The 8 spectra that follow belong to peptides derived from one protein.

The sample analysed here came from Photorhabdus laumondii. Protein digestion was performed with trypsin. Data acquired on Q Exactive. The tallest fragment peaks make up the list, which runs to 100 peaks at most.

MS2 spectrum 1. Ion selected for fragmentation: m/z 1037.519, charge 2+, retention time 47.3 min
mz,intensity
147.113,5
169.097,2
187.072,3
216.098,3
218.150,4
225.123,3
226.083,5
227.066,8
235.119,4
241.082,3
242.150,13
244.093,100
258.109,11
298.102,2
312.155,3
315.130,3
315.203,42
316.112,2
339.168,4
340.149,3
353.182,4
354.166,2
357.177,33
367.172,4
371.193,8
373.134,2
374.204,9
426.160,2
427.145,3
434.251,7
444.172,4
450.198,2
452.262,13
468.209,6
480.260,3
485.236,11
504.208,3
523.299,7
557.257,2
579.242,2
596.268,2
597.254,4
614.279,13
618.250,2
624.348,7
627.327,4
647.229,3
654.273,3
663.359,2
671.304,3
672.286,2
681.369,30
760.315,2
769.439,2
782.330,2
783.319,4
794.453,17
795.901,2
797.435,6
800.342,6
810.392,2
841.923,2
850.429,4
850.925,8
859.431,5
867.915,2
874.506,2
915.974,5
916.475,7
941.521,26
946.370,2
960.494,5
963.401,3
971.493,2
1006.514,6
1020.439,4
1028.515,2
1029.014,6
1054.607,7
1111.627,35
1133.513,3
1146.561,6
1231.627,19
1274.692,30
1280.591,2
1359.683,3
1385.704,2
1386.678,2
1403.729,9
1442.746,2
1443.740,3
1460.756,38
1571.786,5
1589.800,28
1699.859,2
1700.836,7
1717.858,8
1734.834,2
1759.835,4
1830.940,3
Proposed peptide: DQLQEGEYGLFLGTAHPAK
ID confidence: 99%
Fragment annotation:
147.113  y1
218.150  y2
315.203  y3
452.262  y4
523.299  y5
624.348  y6
681.369  y7
794.453  y8
941.521  y9
1054.607  y10
1111.627  y11
1274.692  y12
1403.729  y13
1460.756  y14
1589.800  y15
1717.858  y16
859.431  y16++
1830.940  y17
915.974  y17++
244.093  b2
357.177  b3
485.236  b4
614.279  b5
671.304  b6
800.342  b7
963.401  b8
1133.513  b10
1280.591  b11
1759.835  b16
434.251  y4-H2O
663.359  y7-H2O
1442.746  y14-H2O
1443.740  y14-NH3
1571.786  y15-H2O
1699.859  y16-H2O
1700.836  y16-NH3
850.429  y16-H2O++
850.925  y16-NH3++
971.493  y18-NH3++
226.083  b2-H2O
227.066  b2-NH3
339.168  b3-H2O
340.149  b3-NH3
468.209  b4-NH3
596.268  b5-H2O
597.254  b5-NH3
654.273  b6-NH3
782.330  b7-H2O
783.319  b7-NH3
216.098  a2
1028.515  p-H2O++
169.097  int. PA
187.072  int. EG
235.119  int. HP
242.150  int. QL
258.109  int. QE
298.102  int. EGE-H2O
315.130  int. QEG
316.112  int. EGE
353.182  int. LQE-H2O
367.172  int. GTAH
371.193  int. LQE
444.172  int. QEGE
916.475  y17++ isotope
1029.014  p-H2O++ isotope

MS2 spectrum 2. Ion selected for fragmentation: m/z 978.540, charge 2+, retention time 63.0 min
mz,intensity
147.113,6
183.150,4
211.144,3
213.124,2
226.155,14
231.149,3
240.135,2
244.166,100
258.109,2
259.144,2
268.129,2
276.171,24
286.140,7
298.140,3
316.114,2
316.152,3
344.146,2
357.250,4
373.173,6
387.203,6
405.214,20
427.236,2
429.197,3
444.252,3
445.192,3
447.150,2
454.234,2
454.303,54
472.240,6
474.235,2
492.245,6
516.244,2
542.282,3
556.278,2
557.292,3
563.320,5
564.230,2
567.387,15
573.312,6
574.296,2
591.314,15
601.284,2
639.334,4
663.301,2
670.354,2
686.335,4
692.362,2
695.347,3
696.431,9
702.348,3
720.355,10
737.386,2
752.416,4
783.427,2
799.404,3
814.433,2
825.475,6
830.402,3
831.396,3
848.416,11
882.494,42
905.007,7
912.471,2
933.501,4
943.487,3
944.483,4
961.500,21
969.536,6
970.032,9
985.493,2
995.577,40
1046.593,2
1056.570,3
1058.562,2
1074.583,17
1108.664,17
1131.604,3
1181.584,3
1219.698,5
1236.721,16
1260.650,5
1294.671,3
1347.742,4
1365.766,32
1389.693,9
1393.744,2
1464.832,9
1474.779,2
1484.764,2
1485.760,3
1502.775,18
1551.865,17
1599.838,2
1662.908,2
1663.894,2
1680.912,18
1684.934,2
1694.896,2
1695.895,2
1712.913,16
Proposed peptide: FKESVEQILGEELPLPK
ID confidence: 99%
Fragment annotation:
147.113  y1
244.166  y2
357.250  y3
454.303  y4
567.387  y5
696.431  y6
825.475  y7
882.494  y8
995.577  y9
1108.664  y10
1236.721  y11
1365.766  y12
1464.832  y13
1551.865  y14
1680.912  y15
905.007  y16++
276.171  b2
405.214  b3
492.245  b4
591.314  b5
720.355  b6
848.416  b7
961.500  b8
1074.583  b9
1131.604  b10
1260.650  b11
1389.693  b12
695.347  b12++
1502.775  b13
1599.838  b14
1712.913  b15
226.155  y2-H2O
1219.698  y11-NH3
1347.742  y12-H2O
1662.908  y15-H2O
1663.894  y15-NH3
259.144  b2-NH3
387.203  b3-H2O
474.235  b4-H2O
702.348  b6-H2O
830.402  b7-H2O
831.396  b7-NH3
943.487  b8-H2O
1056.570  b9-H2O
1484.764  b13-H2O
1485.760  b13-NH3
1694.896  b15-H2O
1695.895  b15-NH3
563.320  a5
692.362  a6
933.501  a8
1046.593  a9
1474.779  a13
1684.934  a15
969.536  p-H2O++
970.032  p-NH3++
183.150  int. LP-CO
211.144  int. LP
258.109  int. EQ
298.140  int. ESV-H2O
316.114  int. GEE
316.152  int. ESV
429.197  int. LGEE
444.252  int. KESV
445.192  int. ESVE
944.483  b8-H2O isotope

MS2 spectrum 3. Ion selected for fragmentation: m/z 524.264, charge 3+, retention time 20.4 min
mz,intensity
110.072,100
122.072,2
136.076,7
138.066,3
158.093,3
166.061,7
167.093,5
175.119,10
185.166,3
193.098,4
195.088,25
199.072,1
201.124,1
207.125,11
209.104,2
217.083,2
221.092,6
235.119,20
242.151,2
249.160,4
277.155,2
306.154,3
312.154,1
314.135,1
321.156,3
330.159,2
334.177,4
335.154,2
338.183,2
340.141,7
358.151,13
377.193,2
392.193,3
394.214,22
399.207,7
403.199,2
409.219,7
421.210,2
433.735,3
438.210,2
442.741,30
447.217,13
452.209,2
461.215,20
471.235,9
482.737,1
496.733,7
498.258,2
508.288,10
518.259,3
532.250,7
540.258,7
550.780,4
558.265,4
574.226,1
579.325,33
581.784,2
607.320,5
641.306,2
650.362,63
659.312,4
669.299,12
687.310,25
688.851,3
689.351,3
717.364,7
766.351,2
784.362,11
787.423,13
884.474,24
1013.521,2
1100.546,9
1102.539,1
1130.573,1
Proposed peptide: HGYISEPHAAVAYR
ID confidence: 99%
Fragment annotation:
175.119  y1
338.183  y2
409.219  y3
508.288  y4
579.325  y5
650.362  y6
787.423  y7
394.214  y7++
884.474  y8
442.741  y8++
1013.521  y9
1100.546  y10
550.780  y10++
607.320  y11++
688.851  y12++
717.364  y13++
195.088  b2
358.151  b3
471.235  b4
558.265  b5
687.310  b6
784.362  b7
461.215  b8++
496.733  b9++
532.250  b10++
581.784  b11++
158.093  y1-NH3
321.156  y2-NH3
392.193  y3-NH3
498.258  y9-H2O++
340.141  b3-H2O
540.258  b5-H2O
669.299  b6-H2O
335.154  b6-H2O++
766.351  b7-H2O
452.209  b8-H2O++
167.093  a2
330.159  a3
659.312  a6
518.259  p-H2O+++
193.098  int. GY-CO
199.072  int. SE-H2O
201.124  int. IS
207.125  int. PH-CO
209.104  int. HA
217.083  int. SE
221.092  int. GY
235.119  int. PH
242.151  int. AAV
249.160  int. YI-CO
277.155  int. YI
306.154  int. PHA
314.135  int. SEP
334.177  int. GYI
377.193  int. PHAA
421.210  int. GYIS
110.072  immonium H
136.076  immonium Y
689.351  y12++ isotope

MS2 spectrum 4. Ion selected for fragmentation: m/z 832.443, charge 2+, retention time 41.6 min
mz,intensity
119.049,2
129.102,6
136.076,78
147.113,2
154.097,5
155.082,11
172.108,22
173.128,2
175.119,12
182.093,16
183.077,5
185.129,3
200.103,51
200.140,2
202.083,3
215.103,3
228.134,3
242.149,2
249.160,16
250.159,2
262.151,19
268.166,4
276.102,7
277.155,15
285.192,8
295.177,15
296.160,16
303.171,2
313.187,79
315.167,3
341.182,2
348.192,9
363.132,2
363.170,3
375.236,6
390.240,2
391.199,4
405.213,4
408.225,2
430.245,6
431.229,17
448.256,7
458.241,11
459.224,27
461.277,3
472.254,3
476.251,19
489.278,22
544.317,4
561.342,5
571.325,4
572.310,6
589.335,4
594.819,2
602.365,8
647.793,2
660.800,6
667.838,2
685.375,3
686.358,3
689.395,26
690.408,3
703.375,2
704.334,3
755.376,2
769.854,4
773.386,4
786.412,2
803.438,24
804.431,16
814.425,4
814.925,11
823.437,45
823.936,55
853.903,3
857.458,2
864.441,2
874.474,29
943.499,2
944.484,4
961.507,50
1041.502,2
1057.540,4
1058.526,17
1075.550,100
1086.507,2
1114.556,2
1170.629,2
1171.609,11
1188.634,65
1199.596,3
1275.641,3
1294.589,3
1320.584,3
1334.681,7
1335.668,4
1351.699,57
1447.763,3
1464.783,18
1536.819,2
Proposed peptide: QALYLNSANSINISR
ID confidence: 99%
Fragment annotation:
175.119  y1
262.151  y2
375.236  y3
489.278  y4
602.365  y5
689.395  y6
803.438  y7
874.474  y8
961.507  y9
1075.550  y10
1188.634  y11
594.819  y11++
1351.699  y12
1464.783  y13
200.103  b2
313.187  b3
476.251  b4
589.335  b5
703.375  b6
472.254  y4-NH3
786.412  y7-NH3
943.499  y9-H2O
944.484  y9-NH3
1057.540  y10-H2O
1058.526  y10-NH3
1170.629  y11-H2O
1171.609  y11-NH3
1334.681  y12-NH3
667.838  y12-NH3++
1447.763  y13-NH3
182.093  b2-H2O
183.077  b2-NH3
295.177  b3-H2O
296.160  b3-NH3
458.241  b4-H2O
459.224  b4-NH3
571.325  b5-H2O
572.310  b5-NH3
686.358  b6-NH3
773.386  b7-NH3
172.108  a2
285.192  a3
448.256  a4
561.342  a5
823.437  p-H2O++
823.936  p-NH3++
185.129  int. AL
200.140  int. LN-CO
202.083  int. NS
228.134  int. LN
249.160  int. LY-CO
277.155  int. LY
315.167  int. LNS
348.192  int. ALY
390.240  int. LYL
391.199  int. YLN
461.277  int. ALYL
136.076  immonium Y
250.159  int. LY-CO isotope
690.408  y6 isotope
804.431  y7 isotope
1335.668  y12-NH3 isotope

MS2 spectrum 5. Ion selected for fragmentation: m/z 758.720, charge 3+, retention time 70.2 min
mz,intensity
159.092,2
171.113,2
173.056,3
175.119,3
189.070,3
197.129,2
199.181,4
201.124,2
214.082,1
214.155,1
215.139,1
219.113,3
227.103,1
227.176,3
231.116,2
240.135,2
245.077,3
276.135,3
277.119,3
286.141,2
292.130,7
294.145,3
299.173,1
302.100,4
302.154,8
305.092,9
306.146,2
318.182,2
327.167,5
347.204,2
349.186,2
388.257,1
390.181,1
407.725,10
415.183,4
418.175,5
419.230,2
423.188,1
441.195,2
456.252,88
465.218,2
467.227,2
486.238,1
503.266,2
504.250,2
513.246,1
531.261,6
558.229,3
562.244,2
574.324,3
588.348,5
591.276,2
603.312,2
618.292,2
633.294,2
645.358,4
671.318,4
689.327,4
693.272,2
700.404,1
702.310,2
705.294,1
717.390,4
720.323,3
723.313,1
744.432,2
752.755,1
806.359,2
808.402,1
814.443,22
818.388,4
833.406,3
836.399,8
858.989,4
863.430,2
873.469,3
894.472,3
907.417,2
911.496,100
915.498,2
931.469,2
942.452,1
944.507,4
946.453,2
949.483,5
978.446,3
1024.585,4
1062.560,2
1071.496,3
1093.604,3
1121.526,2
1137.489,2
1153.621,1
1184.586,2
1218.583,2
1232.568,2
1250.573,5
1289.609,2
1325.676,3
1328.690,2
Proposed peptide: SGC[Carbamidomethyl]ILSAFIGDEIPPEQLATR
ID confidence: 99%
Fragment annotation:
175.119  y1
347.204  y3
588.348  y5
717.390  y6
814.443  y7
407.725  y7++
911.496  y8
456.252  y8++
1024.585  y9
1153.621  y10
1325.676  y12
305.092  b3
418.175  b4
531.261  b5
618.292  b6
689.327  b7
836.399  b8
949.483  b9
1121.526  b11
1250.573  b12
894.472  y8-NH3
513.246  b5-H2O
671.318  b7-H2O
818.388  b8-H2O
931.469  b9-H2O
1232.568  b12-H2O
390.181  a4
503.266  a5
808.402  a8
171.113  int. IG
173.056  int. GD
199.181  int. IL-CO
201.124  int. LS
219.113  int. AF
227.103  int. PE
227.176  int. IL
245.077  int. DE
286.141  int. IGD
302.100  int. GDE
306.146  int. SAF
318.182  int. FIG
415.183  int. IGDE
419.230  int. LSAF

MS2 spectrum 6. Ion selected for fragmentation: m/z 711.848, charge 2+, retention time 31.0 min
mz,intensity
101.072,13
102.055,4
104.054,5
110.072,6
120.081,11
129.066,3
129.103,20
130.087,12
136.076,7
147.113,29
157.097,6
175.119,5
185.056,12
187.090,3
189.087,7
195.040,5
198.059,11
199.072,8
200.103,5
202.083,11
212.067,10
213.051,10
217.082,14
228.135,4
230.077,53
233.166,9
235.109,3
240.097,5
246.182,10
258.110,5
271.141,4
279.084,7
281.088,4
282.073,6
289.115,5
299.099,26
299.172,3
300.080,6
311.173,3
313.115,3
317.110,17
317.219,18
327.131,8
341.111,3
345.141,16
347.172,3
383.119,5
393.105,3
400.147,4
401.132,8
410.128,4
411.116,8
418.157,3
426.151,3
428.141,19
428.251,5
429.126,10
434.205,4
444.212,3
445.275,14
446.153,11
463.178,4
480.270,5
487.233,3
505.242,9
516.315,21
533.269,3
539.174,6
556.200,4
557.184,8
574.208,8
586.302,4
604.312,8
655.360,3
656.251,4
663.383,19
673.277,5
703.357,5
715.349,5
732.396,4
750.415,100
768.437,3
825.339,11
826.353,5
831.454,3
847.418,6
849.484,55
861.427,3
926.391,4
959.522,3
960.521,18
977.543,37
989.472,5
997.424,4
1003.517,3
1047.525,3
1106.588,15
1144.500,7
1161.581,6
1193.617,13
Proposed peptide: DNSEQVSFAQAVK
ID confidence: 99%
Fragment annotation:
147.113  y1
246.182  y2
317.219  y3
445.275  y4
516.315  y5
663.383  y6
750.415  y7
849.484  y8
977.543  y9
1106.588  y10
1193.617  y11
230.077  b2
317.110  b3
446.153  b4
574.208  b5
673.277  b6
129.103  y1-H2O
130.087  y1-NH3
428.251  y4-NH3
960.521  y9-NH3
480.270  y9-H2O++
212.067  b2-H2O
213.051  b2-NH3
299.099  b3-H2O
300.080  b3-NH3
428.141  b4-H2O
429.126  b4-NH3
556.200  b5-H2O
557.184  b5-NH3
656.251  b6-NH3
202.083  a2
289.115  a3
418.157  a4
189.087  int. SE-CO
199.072  int. SE-H2O
200.103  int. AQ
217.082  int. SE
228.135  int. QV
235.109  int. SF
240.097  int. EQ-H2O
258.110  int. EQ
271.141  int. AQA
299.172  int. QAV
327.131  int. SEQ-H2O
345.141  int. SEQ
347.172  int. FAQ
434.205  int. SFAQ
444.212  int. SEQV
101.072  immonium Q
102.055  immonium E
120.081  immonium F

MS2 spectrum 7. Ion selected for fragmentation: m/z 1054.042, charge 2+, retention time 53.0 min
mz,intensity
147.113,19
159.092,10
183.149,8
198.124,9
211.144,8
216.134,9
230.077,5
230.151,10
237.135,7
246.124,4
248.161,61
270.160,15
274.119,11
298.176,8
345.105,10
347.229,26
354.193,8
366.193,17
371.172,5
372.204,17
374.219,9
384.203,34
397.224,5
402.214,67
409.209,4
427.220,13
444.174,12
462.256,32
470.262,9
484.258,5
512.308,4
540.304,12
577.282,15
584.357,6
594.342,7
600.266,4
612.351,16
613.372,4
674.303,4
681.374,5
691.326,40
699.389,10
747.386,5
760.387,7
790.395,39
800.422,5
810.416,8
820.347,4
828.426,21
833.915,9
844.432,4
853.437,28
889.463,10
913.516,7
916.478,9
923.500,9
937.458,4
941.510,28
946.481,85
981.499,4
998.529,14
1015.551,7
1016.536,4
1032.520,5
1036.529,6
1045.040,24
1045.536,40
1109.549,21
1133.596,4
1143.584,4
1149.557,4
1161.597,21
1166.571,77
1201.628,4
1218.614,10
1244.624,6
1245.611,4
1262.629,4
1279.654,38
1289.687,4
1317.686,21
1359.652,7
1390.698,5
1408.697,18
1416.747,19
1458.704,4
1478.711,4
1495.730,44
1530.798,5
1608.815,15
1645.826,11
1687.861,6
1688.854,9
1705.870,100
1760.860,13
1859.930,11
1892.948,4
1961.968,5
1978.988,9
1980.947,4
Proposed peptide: KSWPLSELGYGVVNDDVTK
ID confidence: 99%
Fragment annotation:
147.113  y1
248.161  y2
347.229  y3
462.256  y4
577.282  y5
691.326  y6
790.395  y7
889.463  y8
946.481  y9
1109.549  y10
1166.571  y11
1279.654  y12
1408.697  y13
1495.730  y14
1608.815  y15
1705.870  y16
853.437  y16++
1978.988  y18
216.134  b2
402.214  b3
612.351  b5
699.389  b6
828.426  b7
941.510  b8
998.529  b9
1161.597  b10
1218.614  b11
1317.686  b12
1416.747  b13
1530.798  b14
1645.826  b15
1760.860  b16
1859.930  b17
230.151  y2-H2O
674.303  y6-NH3
1262.629  y12-NH3
1390.698  y13-H2O
1478.711  y14-NH3
1687.861  y16-H2O
1688.854  y16-NH3
844.432  y16-H2O++
1961.968  y18-NH3
198.124  b2-H2O
384.203  b3-H2O
594.342  b5-H2O
681.374  b6-H2O
810.416  b7-H2O
923.500  b8-H2O
981.499  b9-NH3
1143.584  b10-H2O
374.219  a3
584.357  a5
800.422  a7
913.516  a8
1133.596  a10
1289.687  a12
1045.040  p-H2O++
1045.536  p-NH3++
183.149  int. PL-CO
211.144  int. PL
230.077  int. ND
246.124  int. SW-CO
274.119  int. SW
298.176  int. PLS
345.105  int. NDD
371.172  int. SWP
397.224  int. WPL
427.220  int. PLSE
444.174  int. VNDD
484.258  int. SWPL
540.304  int. PLSEL
159.092  immonium W

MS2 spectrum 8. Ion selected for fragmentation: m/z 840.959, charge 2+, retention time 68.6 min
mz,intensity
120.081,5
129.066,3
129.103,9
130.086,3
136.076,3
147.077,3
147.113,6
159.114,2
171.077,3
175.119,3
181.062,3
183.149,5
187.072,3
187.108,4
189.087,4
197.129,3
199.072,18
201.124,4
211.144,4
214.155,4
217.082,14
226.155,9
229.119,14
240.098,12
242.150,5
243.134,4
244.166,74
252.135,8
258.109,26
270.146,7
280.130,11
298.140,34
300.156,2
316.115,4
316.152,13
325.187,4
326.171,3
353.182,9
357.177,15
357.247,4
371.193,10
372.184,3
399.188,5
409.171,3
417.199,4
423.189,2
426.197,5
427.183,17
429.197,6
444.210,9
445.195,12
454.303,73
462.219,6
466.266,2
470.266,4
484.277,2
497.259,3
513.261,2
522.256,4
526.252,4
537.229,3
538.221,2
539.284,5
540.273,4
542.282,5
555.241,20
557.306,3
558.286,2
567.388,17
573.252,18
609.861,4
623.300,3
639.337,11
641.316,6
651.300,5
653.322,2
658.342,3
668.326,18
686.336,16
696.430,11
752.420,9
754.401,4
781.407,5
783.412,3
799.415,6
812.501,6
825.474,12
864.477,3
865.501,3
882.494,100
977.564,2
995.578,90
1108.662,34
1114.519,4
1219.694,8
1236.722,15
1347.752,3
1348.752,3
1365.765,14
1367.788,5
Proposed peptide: ESVEQILGEELPLPK
ID confidence: 99%
Fragment annotation:
147.113  y1
244.166  y2
357.247  y3
454.303  y4
567.388  y5
696.430  y6
825.474  y7
882.494  y8
995.578  y9
1108.662  y10
1236.722  y11
1365.765  y12
217.082  b2
316.152  b3
445.195  b4
573.252  b5
686.336  b6
799.415  b7
1114.519  b10
129.103  y1-H2O
130.086  y1-NH3
226.155  y2-H2O
864.477  y8-H2O
977.564  y9-H2O
1219.694  y11-NH3
609.861  y11-H2O++
1347.752  y12-H2O
199.072  b2-H2O
298.140  b3-H2O
427.183  b4-H2O
555.241  b5-H2O
668.326  b6-H2O
781.407  b7-H2O
189.087  a2
417.199  a4
658.342  a6
159.114  int. SV-CO
183.149  int. LP-CO
187.072  int. GE
187.108  int. SV
201.124  int. VE-CO
211.144  int. LP
214.155  int. QI-CO
229.119  int. VE
240.098  int. EQ-H2O
242.150  int. QI
243.134  int. EL
258.109  int. EQ
300.156  int. LGE
316.115  int. GEE
353.182  int. EQI-H2O
357.177  int. VEQ
371.193  int. EQI
372.184  int. EEL
429.197  int. LGEE
444.210  int. SVEQ
470.266  int. VEQI
484.277  int. EQIL
1348.752  y12-H2O isotope

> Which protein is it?
Threonine synthase (thrC, A0A6L9JS78).

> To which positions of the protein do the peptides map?
DNSEQVSFAQAVK (8-20), SGCILSAFIGDEIPPEQLATR (55-75), QALYLNSANSINISR (204-218), KSWPLSELGYGVVNDDVTK (319-337), HGYISEPHAAVAYR (346-359), DQLQEGEYGLFLGTAHPAK (363-381), FKESVEQILGEELPLPK (382-398), ESVEQILGEELPLPK (384-398).

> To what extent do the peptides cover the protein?
They cover 118 of 432 residues (27%).